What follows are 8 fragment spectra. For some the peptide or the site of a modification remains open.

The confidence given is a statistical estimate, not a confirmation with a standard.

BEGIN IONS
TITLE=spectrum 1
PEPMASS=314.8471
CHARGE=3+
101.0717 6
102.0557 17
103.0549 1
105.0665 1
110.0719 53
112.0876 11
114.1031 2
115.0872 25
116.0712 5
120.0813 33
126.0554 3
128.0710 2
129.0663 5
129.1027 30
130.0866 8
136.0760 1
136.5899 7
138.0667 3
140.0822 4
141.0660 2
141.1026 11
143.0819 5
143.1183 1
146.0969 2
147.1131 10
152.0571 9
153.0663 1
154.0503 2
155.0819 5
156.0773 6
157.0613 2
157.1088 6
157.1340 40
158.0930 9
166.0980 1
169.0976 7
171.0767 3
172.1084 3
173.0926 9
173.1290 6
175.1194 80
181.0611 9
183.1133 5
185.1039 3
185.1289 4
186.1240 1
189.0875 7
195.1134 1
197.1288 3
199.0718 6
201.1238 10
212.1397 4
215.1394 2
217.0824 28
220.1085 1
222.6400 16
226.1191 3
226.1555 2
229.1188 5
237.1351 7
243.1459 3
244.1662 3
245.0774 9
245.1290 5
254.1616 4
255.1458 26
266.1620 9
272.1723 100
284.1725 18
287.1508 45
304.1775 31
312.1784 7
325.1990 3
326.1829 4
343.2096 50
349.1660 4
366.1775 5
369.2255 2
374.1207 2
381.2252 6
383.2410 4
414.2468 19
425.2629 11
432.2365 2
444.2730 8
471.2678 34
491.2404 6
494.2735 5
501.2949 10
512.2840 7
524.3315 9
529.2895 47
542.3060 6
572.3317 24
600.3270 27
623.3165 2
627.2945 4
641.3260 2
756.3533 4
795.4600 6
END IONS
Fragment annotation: 101.07 = int AG-CO, 112.09 = immonium R-NH3, 115.09 = int AA-CO, 120.08 = immonium F, 129.07 = int AG, 136.59 = y(2)++, 141.10 = int PA-CO, 143.08 = int AA, 157.11 = y(1)-H2O, 158.09 = y(1)-NH3, 169.10 = int PA, 172.11 = y(3)++, 175.12 = y(1), 226.12 = int PAG, 254.16 = y(2)-H2O, 255.15 = y(2)-NH3, 272.17 = y(2), 287.15 = b(2)-NH3, 304.18 = b(2), 325.20 = y(3)-H2O, 326.18 = y(3)-NH3, 343.21 = y(3), 414.25 = y(4), 471.27 = y(5), 501.29 = a(5), 529.29 = b(5), 542.31 = y(6), 572.33 = a(6), 600.33 = b(6), 795.46 = y(8)
Putative peptide: FRPAGAAPR (0.99)

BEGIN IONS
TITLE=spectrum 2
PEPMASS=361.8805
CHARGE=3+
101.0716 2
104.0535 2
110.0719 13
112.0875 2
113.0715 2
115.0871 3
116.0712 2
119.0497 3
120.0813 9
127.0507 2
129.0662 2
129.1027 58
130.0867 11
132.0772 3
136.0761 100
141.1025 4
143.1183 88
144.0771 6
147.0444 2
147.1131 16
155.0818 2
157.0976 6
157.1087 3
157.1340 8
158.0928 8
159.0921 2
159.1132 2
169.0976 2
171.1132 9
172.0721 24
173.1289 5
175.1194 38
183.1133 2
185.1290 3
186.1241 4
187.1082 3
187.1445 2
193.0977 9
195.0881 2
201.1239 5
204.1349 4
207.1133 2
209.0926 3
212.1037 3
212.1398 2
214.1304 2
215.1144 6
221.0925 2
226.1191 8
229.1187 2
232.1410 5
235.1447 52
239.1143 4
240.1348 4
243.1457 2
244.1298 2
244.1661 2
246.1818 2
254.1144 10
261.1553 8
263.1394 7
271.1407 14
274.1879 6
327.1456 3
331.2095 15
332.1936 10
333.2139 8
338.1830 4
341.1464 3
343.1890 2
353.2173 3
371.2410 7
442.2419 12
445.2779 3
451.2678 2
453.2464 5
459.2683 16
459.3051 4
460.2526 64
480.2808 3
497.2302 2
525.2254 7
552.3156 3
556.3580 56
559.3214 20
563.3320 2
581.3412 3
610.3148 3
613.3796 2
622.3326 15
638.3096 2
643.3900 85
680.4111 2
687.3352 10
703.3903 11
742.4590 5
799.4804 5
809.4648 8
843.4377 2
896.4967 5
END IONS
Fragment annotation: 112.09 = immonium R-NH3, 143.12 = a(2), 157.11 = y(1)-H2O, 158.09 = y(1)-NH3, 171.11 = b(2), 175.12 = y(1), 226.12 = int GVS-H2O, 244.13 = int GVS, 271.14 = int NGV, 274.19 = y(2), 459.31 = y(3), 556.36 = y(4), 643.39 = y(5), 742.46 = y(6), 799.48 = y(7), 896.50 = y(8)-NH3
Putative peptide: GINGVSPK(cam)VR (0.70)

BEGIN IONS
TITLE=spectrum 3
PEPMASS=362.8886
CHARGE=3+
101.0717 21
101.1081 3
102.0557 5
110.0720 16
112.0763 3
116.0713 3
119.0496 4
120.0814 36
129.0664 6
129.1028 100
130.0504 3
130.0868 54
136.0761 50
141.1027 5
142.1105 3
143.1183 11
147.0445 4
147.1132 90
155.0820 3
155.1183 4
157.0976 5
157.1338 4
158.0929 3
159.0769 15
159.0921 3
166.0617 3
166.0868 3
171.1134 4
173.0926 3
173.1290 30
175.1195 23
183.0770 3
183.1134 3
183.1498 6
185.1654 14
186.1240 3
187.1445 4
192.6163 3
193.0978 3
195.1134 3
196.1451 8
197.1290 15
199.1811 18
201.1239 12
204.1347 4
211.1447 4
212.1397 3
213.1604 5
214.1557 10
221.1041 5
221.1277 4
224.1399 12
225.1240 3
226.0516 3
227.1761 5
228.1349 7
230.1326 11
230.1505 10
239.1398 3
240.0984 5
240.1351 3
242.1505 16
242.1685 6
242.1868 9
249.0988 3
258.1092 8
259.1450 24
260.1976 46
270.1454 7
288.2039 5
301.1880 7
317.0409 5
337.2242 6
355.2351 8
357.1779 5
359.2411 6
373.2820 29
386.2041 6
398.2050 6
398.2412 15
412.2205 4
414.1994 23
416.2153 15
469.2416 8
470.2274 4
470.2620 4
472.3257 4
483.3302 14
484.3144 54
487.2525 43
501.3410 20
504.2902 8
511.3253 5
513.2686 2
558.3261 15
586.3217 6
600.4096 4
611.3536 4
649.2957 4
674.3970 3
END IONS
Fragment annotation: 101.07 = immonium Q, 101.11 = immonium K, 129.10 = y(1)-H2O, 130.09 = y(1)-NH3, 147.11 = y(1), 187.14 = y(3)++, 212.14 = b(2)-H2O, 230.15 = b(2), 242.19 = y(2)-H2O, 260.20 = y(2), 355.24 = int QLL, 357.18 = int E(cam)AV, 373.28 = y(3), 386.20 = int KE(cam)A, 398.21 = b(3)-H2O, 416.22 = b(3), 469.24 = b(4)-H2O, 470.23 = b(4)-NH3, 483.33 = y(4)-H2O, 484.31 = y(4)-NH3, 487.25 = b(4), 501.34 = y(4), 558.33 = a(5), 586.32 = b(5), 600.41 = y(5)
Putative peptide: TKE(cam)AVQLLK (0.70); else TK(cam)EAVQLLK (0.05)
Positional isomers that this scan does not fully resolve.

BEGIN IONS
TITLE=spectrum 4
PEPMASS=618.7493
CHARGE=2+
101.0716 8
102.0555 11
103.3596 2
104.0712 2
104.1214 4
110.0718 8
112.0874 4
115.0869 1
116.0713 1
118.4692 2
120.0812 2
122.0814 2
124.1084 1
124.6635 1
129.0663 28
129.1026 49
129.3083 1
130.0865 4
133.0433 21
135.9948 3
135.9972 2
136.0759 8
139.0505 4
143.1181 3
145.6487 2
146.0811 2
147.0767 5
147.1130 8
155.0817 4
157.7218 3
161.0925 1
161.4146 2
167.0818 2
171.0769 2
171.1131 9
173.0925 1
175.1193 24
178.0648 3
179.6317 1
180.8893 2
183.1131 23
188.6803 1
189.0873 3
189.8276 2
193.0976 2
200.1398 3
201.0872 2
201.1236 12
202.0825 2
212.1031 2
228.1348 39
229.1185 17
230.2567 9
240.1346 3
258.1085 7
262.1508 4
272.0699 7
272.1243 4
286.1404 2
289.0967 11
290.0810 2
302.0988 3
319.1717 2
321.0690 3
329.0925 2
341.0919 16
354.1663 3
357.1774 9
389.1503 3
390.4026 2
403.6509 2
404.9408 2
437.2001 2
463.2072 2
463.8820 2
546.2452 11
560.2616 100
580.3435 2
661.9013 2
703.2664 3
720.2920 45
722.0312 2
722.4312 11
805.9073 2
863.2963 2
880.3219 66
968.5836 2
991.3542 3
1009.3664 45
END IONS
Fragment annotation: 101.07 = a(2), 102.06 = immonium E, 112.09 = immonium R-NH3, 129.07 = b(2), 133.04 = immonium C(cam), 143.12 = int AV-CO, 171.11 = int AV, 175.12 = y(1), 200.14 = a(3), 201.12 = int VE-CO, 212.10 = int PN, 228.13 = b(3), 229.12 = int VE, 272.07 = int EC(cam)-H2O, 289.10 = int NC(pam), 290.08 = int EC(cam), 321.07 = int C(cam)C(cam), 357.18 = b(4), 389.15 = int VEC(cam), 463.21 = y(3), 560.26 = y(4), 703.27 = y(5)-NH3, 720.29 = y(5), 863.30 = y(6)-NH3, 880.32 = y(6), 991.35 = y(7)-H2O, 1009.37 = y(7)
Putative peptide: GAVEC(cam)C(cam)PNC(pam)R (0.75)

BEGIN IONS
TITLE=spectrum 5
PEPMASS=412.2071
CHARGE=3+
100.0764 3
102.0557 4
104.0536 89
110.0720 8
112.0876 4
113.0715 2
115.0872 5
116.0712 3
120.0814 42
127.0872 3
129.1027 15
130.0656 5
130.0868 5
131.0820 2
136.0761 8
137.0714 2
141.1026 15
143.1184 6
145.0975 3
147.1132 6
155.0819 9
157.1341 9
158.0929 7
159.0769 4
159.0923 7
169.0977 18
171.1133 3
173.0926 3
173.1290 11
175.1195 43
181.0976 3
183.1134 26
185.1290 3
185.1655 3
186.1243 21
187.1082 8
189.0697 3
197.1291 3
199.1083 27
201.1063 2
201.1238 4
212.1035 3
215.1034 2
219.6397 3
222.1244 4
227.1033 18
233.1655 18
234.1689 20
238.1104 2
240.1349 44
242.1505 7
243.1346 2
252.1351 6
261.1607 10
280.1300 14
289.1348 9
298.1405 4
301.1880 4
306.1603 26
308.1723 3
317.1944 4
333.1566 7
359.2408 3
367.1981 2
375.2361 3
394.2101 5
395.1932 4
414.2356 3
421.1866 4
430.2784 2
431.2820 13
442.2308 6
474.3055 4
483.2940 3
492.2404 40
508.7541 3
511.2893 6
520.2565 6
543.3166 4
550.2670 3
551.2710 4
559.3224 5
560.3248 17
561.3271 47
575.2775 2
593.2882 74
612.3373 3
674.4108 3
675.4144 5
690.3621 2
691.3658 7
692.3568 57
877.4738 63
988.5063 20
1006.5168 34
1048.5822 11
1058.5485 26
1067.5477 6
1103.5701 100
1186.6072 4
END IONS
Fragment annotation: 102.06 = a(1), 104.05 = immonium M, 129.10 = y(1)-H2O, 130.09 = y(1)-NH3, 131.08 = y(2)++, 147.11 = y(1), 199.11 = a(2), 227.10 = b(2), 261.16 = y(2), 333.16 = y(5)++, 421.19 = y(3), 877.47 = y(7), 988.51 = y(8)-H2O, 1006.52 = y(8), 1103.57 = y(9)
Putative peptide: EPEVLLMC(cam)NK picked at isotope +2 (0.85)

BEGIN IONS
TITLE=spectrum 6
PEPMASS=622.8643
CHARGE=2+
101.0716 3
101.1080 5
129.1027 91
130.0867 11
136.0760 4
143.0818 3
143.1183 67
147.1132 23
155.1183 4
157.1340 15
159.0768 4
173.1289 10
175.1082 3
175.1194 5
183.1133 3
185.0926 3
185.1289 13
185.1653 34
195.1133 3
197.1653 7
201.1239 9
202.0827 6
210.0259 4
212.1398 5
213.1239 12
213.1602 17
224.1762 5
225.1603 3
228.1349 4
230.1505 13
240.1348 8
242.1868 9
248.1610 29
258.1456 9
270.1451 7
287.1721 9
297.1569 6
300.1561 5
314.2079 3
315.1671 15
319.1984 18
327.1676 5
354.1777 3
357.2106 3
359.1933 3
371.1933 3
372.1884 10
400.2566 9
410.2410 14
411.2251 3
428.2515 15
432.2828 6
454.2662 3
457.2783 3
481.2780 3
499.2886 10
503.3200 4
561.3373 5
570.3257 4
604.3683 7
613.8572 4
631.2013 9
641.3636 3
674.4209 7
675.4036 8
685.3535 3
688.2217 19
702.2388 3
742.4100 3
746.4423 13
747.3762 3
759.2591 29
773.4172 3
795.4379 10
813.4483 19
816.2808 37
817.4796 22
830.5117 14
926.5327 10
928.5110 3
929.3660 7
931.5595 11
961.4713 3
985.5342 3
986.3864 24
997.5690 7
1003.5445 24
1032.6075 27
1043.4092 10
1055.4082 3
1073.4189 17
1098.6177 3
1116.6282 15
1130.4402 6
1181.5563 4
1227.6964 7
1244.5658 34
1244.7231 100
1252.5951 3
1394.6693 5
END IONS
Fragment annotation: 101.11 = a(1), 129.10 = y(1)-H2O, 130.09 = y(1)-NH3, 147.11 = y(1), 224.18 = b(2)-H2O, 225.16 = b(2)-NH3, 230.15 = y(2)-H2O, 242.19 = b(2), 248.16 = y(2), 315.17 = int AAAT, 319.20 = y(3), 371.19 = int LE(cam)A, 400.26 = a(3), 410.24 = b(3)-H2O, 411.23 = b(3)-NH3, 428.25 = b(3), 432.28 = y(4), 481.28 = b(4)-H2O, 499.29 = b(4), 503.32 = y(5), 570.33 = b(5), 604.37 = y(6), 613.86 = prec-H2O++, 641.36 = b(6), 675.40 = y(7), 742.41 = b(7), 746.44 = y(8), 795.44 = b(8)-H2O, 813.45 = b(8), 817.48 = y(9), 926.53 = b(9), 985.53 = y(10)-H2O, 997.57 = b(10), 1003.54 = y(10), 1098.62 = b(11), 1116.63 = y(11), 1244.72 = prec
Putative peptide: KLE(cam)AAATALATK (0.90)

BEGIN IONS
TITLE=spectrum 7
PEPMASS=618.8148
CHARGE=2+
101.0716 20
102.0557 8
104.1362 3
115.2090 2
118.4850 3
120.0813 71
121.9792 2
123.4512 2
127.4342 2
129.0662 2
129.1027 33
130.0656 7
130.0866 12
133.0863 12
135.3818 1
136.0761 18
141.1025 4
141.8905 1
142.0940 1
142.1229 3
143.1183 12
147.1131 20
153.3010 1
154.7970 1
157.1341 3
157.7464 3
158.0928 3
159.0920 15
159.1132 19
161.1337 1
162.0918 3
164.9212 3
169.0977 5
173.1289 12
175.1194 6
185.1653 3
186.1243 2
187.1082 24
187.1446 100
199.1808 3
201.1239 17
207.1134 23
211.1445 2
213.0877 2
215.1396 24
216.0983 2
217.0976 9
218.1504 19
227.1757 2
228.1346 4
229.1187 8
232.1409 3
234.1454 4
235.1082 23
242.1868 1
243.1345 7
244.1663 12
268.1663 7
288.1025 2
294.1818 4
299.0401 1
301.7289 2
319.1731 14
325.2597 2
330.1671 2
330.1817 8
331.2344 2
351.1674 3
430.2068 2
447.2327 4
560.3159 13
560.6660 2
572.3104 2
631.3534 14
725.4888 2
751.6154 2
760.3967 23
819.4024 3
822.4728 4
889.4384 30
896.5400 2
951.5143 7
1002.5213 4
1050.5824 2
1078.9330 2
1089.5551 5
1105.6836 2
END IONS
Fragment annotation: no assignments
Putative peptide: no reliable match

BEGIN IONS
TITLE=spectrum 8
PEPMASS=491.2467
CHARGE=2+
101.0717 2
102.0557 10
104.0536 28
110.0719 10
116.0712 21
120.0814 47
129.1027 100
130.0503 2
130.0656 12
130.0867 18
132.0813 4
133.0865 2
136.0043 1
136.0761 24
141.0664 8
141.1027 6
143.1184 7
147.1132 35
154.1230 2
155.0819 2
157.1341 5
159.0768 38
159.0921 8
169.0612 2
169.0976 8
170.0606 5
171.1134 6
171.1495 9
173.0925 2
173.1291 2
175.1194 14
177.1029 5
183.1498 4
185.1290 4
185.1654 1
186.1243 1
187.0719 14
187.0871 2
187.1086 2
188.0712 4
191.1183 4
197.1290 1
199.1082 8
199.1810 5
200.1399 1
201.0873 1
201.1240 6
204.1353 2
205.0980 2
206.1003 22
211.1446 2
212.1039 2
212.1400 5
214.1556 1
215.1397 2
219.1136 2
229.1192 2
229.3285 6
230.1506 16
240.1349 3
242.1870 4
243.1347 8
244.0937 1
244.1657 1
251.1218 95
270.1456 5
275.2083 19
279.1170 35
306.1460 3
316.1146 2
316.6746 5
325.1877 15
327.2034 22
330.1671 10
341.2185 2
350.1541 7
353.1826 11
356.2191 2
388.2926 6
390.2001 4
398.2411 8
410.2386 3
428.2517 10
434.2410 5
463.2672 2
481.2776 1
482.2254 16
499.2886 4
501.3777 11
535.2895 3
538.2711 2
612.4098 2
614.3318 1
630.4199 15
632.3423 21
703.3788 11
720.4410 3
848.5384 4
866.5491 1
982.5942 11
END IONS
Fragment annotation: 104.05 = immonium M, 120.08 = immonium F, 159.09 = immonium W, 187.09 = y(1)-H2O, 205.10 = y(1), 251.12 = a(2), 270.15 = int APT, 279.12 = b(2), 306.15 = y(2), 316.67 = y(5)++, 327.20 = int PTK, 330.17 = b(6)-NH3++, 350.15 = b(3), 398.24 = int APTK, 428.25 = int PTKT, 434.24 = y(3), 535.29 = y(4), 614.33 = y(5)-H2O, 632.34 = y(5), 703.38 = y(6)
Putative peptide: MFAPTKTW (0.85)

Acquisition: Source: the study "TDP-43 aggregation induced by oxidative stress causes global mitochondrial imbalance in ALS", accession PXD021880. The sample material stems from Mus musculus. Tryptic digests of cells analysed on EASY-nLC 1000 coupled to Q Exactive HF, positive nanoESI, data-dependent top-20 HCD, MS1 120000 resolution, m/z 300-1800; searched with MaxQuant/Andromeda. The proteins were cleaved with trypsin. Instrument = Q Exactive HF. The peak lists were processed by MaxQuant, which moves fragments of known charge to their 1+ m/z.